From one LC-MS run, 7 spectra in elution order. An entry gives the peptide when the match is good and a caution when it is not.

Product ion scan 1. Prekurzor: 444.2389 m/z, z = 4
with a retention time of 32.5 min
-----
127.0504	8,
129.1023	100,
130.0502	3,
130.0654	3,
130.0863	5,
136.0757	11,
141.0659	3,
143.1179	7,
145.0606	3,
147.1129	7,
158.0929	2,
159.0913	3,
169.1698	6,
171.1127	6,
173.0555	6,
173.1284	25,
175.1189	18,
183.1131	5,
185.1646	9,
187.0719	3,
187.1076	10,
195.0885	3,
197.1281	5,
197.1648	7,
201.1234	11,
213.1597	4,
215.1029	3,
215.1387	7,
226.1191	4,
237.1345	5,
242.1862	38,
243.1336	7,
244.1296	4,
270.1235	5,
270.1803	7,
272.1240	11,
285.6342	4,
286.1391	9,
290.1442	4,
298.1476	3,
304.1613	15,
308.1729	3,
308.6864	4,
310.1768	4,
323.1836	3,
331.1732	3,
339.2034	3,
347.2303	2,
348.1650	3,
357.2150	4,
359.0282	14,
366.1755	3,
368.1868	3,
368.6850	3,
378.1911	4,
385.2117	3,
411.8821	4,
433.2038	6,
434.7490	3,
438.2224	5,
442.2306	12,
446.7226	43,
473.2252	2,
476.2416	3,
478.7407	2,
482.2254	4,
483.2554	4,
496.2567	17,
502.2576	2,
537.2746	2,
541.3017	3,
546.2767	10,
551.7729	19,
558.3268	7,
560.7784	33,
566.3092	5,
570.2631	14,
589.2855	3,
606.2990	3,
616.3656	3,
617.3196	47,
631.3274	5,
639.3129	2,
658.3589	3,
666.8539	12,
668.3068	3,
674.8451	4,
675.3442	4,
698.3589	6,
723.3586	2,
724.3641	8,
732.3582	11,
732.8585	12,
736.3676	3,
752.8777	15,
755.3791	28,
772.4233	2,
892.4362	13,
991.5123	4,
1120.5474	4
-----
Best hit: (+57.02)-VLGDVIEVHGKHEER (0.65)
Ion assignments: a1 = 129.10 | int. LG-28 = 143.12 | int. GD-28 = 145.06 | y1-17 = 158.09 | int. LG = 171.11 | int. GD = 173.06 | y1 = 175.12 | int. VI-28 = 185.16 | int. DV-28 = 187.11 | int. HG = 195.09 | int. VI = 213.16 | int. DV = 215.10 | int. IE-28 = 215.14 | int. VH = 237.13 | a2 = 242.19 | int. IE = 243.13 | b2 = 270.18 | int. GDV = 272.12 | y4^2 = 285.63 | int. LGD = 286.14 | y7^3 = 298.15 | y2 = 304.16 | int. HGK = 323.18 | y8^3 = 331.17 | int. EVH-18 = 348.17 | int. EVH = 366.18 | y6^2 = 378.19 | y10^3 = 411.88 | y3 = 433.20 | b4 = 442.23 | y7^2 = 446.72 | y8^2 = 496.26 | y13^3 = 502.26 | b5 = 541.30 | y9-18^2 = 551.77 | y9^2 = 560.78 | y4 = 570.26 | y10^2 = 617.32 | y11^2 = 666.85 | y5 = 698.36 | y12^2 = 724.36 | y13^2 = 752.88 | y6 = 755.38 | y7 = 892.44 | y8 = 991.51 | y9 = 1120.55

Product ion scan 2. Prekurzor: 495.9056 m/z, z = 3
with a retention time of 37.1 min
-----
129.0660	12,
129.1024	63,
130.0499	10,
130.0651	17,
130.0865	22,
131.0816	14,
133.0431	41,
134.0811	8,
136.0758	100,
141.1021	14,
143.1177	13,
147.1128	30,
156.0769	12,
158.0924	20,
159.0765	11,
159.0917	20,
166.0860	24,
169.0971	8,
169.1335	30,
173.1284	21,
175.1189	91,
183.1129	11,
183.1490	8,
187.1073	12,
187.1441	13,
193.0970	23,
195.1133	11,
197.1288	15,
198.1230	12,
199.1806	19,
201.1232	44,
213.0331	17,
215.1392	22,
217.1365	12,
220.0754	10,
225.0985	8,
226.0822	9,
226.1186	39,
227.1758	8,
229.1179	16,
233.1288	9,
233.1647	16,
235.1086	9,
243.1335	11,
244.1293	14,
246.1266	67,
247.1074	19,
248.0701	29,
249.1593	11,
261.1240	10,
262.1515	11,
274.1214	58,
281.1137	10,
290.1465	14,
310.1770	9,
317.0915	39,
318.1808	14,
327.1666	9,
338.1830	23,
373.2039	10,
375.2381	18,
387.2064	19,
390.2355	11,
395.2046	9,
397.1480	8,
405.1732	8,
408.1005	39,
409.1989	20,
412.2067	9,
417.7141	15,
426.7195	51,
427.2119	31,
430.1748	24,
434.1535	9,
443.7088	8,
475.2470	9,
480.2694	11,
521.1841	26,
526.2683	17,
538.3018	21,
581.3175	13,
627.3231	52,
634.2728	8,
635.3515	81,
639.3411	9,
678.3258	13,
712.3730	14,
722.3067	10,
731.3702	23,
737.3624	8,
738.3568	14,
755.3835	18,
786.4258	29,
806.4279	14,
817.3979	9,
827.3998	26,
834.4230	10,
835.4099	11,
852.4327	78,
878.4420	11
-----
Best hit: SC(+57.02)C(+57.02)LIPQTVS(+27.99)HR (0.85)
Ion assignments: immonium C(cam) = 133.04 | y1-17 = 158.09 | y1 = 175.12 | a2 = 220.08 | b2 = 248.07 | int. PQT = 327.17 | int. C(+57.02)LI = 387.21 | b3 = 408.10 | y3-18 = 409.20 | y7-18^2 = 417.71 | y7^2 = 426.72 | int. C(+57.02)C(+57.02)L = 434.15 | b4 = 521.18 | y4 = 526.27 | y5 = 627.32 | b5 = 634.27 | int. PQTVS(+27.99)H = 678.33 | y6-18 = 737.36 | y6-17 = 738.36 | y6 = 755.38 | y7-18 = 834.42 | y7-17 = 835.41 | y7 = 852.43

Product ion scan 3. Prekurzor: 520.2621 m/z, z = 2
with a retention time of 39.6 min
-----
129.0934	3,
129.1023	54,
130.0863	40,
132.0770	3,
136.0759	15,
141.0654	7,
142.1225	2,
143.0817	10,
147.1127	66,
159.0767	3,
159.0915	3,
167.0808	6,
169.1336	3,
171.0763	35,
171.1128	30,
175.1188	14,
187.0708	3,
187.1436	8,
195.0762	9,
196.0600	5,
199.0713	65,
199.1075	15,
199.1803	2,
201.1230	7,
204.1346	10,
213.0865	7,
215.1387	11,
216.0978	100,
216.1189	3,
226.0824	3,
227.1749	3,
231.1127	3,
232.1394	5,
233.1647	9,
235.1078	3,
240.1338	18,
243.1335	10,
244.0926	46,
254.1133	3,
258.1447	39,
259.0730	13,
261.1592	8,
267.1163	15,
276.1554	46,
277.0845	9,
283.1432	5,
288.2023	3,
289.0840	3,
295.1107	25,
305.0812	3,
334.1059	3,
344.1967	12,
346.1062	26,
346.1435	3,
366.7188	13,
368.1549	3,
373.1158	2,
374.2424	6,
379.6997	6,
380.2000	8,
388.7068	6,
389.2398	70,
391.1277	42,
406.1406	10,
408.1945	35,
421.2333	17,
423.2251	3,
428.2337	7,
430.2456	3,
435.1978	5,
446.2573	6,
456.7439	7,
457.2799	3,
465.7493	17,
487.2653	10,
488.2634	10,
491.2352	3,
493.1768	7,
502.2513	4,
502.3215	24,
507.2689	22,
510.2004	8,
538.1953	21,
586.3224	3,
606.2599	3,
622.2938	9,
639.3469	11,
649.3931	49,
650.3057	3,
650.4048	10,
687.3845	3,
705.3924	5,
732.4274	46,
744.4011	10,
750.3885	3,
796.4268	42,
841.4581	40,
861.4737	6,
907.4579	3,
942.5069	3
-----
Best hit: (+57.02)-GEM(+15.99)FILEK (0.70)
Ion assignments: y1-18 = 129.10 | y1-17 = 130.09 | y1 = 147.11 | int. IL-28 = 199.18 | int. LE-28 = 215.14 | a2 = 216.10 | b2-18 = 226.08 | int. IL = 227.17 | int. FI-28 = 233.16 | int. LE = 243.13 | b2 = 244.09 | y2-18 = 258.14 | int. EM(+15.99)-18 = 259.07 | int. FI = 261.16 | int. M(+15.99)F-28 = 267.12 | y2 = 276.16 | int. EM(+15.99) = 277.08 | int. M(+15.99)F = 295.11 | b3-18 = 373.12 | int. FIL = 374.24 | y3 = 389.24 | b3 = 391.13 | int. M(+15.99)FI = 408.19 | precursor-64^2 = 488.26 | y4 = 502.32 | a4 = 510.20 | b4 = 538.20 | y5 = 649.39 | y6-64 = 732.43 | y6 = 796.43 | y7-64 = 861.47 | y7-18 = 907.46

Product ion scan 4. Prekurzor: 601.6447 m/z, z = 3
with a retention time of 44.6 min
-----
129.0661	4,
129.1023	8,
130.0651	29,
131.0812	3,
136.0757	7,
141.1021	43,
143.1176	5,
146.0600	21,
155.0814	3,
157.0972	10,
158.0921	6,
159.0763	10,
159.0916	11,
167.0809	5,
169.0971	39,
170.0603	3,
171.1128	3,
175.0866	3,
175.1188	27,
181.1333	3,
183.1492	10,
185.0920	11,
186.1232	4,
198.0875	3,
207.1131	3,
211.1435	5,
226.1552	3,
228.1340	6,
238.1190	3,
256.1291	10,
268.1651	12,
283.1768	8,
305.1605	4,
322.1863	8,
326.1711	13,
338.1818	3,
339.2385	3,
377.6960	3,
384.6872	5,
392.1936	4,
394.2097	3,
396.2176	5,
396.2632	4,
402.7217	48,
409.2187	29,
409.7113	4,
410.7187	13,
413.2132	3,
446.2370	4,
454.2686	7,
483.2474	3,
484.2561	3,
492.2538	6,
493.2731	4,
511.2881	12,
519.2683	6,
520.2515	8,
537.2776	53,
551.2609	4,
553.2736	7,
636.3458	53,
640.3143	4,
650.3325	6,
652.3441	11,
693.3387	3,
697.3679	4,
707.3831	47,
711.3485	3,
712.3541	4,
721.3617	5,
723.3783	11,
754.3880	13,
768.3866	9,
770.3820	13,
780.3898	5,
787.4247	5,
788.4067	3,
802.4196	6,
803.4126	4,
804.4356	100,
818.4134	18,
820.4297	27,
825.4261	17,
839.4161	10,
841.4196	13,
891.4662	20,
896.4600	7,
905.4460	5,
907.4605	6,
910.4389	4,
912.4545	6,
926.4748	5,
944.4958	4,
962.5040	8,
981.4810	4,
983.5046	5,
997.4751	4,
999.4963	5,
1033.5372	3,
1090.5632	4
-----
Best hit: no confident match

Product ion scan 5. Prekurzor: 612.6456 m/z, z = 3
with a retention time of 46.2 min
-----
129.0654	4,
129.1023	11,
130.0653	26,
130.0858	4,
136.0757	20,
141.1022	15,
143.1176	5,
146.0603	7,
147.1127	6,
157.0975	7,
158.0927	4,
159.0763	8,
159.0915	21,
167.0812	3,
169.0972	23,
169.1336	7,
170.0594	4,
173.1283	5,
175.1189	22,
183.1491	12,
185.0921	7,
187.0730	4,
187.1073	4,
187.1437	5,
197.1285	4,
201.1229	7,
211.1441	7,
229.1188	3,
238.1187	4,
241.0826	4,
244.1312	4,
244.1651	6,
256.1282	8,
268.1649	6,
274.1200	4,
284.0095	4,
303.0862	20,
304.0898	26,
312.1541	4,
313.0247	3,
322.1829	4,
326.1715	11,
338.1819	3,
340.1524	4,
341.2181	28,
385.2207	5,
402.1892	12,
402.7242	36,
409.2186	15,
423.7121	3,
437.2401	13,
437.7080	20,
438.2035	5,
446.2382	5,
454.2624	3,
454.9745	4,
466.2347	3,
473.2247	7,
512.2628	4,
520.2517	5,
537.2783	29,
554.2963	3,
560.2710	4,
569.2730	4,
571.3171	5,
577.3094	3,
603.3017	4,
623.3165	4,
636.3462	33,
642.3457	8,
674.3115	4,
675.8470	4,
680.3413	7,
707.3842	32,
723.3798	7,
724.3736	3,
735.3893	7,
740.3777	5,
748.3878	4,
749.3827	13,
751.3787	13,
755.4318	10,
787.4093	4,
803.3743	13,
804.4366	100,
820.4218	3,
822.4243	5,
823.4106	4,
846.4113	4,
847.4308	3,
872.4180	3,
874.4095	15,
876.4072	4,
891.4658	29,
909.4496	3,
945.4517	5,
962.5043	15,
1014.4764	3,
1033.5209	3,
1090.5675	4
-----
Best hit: no peptide assigned

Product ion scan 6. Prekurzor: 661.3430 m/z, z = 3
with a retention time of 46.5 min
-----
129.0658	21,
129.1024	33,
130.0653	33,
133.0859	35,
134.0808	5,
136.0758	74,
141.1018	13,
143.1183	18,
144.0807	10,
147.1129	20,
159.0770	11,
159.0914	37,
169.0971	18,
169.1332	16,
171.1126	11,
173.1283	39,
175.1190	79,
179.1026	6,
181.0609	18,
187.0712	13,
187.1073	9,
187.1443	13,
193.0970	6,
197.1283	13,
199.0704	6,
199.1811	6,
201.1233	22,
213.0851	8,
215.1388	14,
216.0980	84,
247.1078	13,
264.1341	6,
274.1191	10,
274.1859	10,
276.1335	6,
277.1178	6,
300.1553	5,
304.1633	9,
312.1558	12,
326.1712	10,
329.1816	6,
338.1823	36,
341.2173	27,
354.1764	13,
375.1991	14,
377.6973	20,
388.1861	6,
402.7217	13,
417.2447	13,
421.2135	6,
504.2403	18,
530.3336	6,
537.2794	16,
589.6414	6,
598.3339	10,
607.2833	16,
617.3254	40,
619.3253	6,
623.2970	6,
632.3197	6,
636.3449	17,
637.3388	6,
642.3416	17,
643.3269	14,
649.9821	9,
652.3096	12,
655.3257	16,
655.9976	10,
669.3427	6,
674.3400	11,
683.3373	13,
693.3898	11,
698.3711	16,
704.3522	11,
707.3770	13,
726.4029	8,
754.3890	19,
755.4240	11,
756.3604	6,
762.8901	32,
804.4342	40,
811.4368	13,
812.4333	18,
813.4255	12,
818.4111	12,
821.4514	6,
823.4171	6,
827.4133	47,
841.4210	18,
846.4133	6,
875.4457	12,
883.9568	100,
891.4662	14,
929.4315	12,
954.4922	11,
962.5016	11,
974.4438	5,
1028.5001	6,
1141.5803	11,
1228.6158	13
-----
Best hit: SQLEEGREVLSHLQ(+0.98)AQ(+0.98)R (0.99)
Ion assignments: y1 = 175.12 | b2-17 = 199.07 | b2 = 216.10 | y2 = 304.16 | b3-17 = 312.16 | b3 = 329.18 | int. LSH = 338.18 | y3 = 375.20 | y6^2 = 377.70 | y7^2 = 421.21 | y4 = 504.24 | y15^3 = 589.64 | y5 = 617.33 | precursor-18^3 = 655.33 | b12-18^2 = 674.34 | b12^2 = 683.34 | y12^2 = 698.37 | y6 = 754.39 | y13^2 = 762.89 | y14-18^2 = 818.41 | y14^2 = 827.41 | y7 = 841.42 | y15-17^2 = 875.45 | y15^2 = 883.96 | b8 = 929.43 | y8 = 954.49 | b9 = 1028.50 | b10 = 1141.58 | b11 = 1228.62

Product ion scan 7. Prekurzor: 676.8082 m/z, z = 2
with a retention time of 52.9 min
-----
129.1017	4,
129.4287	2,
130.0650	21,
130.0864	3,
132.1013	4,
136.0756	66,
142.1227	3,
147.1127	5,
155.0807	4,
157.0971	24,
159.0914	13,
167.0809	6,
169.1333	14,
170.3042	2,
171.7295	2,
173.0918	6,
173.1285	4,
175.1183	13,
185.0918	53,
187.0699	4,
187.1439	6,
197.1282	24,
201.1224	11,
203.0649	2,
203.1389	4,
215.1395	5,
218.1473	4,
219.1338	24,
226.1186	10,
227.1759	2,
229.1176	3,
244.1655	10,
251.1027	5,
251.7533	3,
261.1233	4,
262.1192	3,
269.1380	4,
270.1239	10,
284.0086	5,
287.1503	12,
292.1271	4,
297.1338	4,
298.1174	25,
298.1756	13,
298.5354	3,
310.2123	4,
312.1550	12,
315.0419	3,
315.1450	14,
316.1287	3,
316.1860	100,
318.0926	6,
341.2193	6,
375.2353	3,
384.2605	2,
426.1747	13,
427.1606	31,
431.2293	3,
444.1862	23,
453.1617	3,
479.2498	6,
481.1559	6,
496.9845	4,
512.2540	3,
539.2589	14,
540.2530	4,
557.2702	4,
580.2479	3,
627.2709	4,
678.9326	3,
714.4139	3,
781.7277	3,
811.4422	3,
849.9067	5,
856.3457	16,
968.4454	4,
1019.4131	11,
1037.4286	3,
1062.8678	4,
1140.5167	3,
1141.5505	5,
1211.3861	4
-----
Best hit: QWEISDDYPSL (0.99)
Ion assignments: y1 = 132.10 | immonium Y = 136.08 | int. PS-28 = 157.10 | immonium W = 159.09 | int. PS-18 = 167.08 | int. PS = 185.09 | y2-18 = 201.12 | int. SD = 203.06 | y2 = 219.13 | int. YP = 261.12 | a2 = 287.15 | b2-18 = 297.13 | b2-17 = 298.12 | y3-18 = 298.18 | b2 = 315.15 | int. WE = 316.13 | y3 = 316.19 | int. SDD = 318.09 | b3-18 = 426.17 | b3-17 = 427.16 | b3 = 444.19 | y4 = 479.25 | int. SDDY = 481.16 | b4-18 = 539.26 | b4 = 557.27 | b5-17 = 627.27 | b7-18 = 856.35 | b8-18 = 1019.41 | b8 = 1037.43

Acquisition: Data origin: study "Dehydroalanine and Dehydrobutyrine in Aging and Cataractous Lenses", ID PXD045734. Organism: Homo sapiens. The enzyme used for digestion was trypsin. The measurements used Q Exactive as the mass spectrometer and HCD for fragmentation.